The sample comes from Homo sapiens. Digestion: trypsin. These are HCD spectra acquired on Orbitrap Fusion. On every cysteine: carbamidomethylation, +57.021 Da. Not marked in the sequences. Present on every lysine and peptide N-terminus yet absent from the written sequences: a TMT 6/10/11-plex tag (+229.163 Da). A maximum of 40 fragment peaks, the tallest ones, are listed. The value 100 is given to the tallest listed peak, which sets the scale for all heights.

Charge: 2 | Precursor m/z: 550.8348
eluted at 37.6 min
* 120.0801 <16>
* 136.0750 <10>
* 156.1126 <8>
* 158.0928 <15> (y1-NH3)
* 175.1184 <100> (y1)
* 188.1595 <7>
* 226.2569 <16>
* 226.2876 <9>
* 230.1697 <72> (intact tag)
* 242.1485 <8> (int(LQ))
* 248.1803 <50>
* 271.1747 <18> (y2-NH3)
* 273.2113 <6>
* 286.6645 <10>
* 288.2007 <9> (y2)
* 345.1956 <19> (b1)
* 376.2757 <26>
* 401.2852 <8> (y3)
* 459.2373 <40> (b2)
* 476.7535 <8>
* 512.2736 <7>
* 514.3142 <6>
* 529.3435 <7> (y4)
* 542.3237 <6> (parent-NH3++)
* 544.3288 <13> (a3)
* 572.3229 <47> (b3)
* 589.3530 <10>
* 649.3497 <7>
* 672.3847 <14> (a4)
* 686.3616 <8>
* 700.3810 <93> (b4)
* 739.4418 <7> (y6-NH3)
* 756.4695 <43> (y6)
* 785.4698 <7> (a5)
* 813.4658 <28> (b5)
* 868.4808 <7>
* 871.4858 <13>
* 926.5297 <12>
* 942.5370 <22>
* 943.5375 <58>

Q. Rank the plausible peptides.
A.
1. DNLQILR (near certain, 99%)

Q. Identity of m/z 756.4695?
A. For m/z 756.4695, the assignment is y6: the last 6 residues (NLQILR), charge 1+.

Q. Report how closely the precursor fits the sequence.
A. Calculation gives m/z 550.8349, hence an error of -0.2 ppm.